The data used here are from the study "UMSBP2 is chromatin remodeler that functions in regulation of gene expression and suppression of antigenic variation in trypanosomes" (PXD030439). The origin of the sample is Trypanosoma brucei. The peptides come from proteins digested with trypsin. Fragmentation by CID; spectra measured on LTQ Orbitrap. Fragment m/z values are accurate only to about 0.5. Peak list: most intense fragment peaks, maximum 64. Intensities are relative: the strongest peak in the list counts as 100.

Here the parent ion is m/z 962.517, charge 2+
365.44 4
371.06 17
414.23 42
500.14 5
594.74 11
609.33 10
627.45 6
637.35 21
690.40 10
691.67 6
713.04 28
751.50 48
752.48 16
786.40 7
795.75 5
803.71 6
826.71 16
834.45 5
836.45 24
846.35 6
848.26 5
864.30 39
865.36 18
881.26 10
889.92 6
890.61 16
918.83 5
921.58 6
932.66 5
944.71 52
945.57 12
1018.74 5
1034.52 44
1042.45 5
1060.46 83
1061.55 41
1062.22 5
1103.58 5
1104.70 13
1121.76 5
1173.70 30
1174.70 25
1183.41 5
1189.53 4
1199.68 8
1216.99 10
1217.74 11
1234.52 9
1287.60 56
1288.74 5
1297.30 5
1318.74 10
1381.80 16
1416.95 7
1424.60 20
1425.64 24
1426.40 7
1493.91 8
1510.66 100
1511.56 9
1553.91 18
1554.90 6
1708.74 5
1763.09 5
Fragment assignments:
414.23 y4
690.40 y6 +FE
890.61 y8 +SI
1060.46 y10 +GL
1173.70 y11 +I
1287.60 y12 +N
1424.60 y13 +H
713.04 y13 2+
1553.91 y14 +E
371.06 b3 +(+42.01)-SQL
500.14 b4 +E
637.35 b5 +H
751.50 b6 +N
864.30 b7 +I
921.58 b8 +G
1034.52 b9 +L
1121.76 b10 +S
1234.52 b11 +I
1381.80 b12 +F
1510.66 b13 +E
786.40 y7-NH3
1042.45 y10-H2O
846.35 b7-H2O
1103.58 b10-H2O
1104.70 b10-NH3
1217.74 b11-NH3
609.33 a5
836.45 a7
752.48 b6 iso1
865.36 b7 iso1
1061.55 y10 iso1
1174.70 y11 iso1
1288.74 y12 iso1
1511.56 b13 iso1
1554.90 y14 iso1
Likeliest peptide: (+42.01)-SQLEHNIGLSIFEPVAK (0.99)
Theoretical neutral mass: 1923.0102 Da; Explained intensity: 76%; Bonds covered: 11 of 16; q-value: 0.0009; Observed mass: 1923.019 Da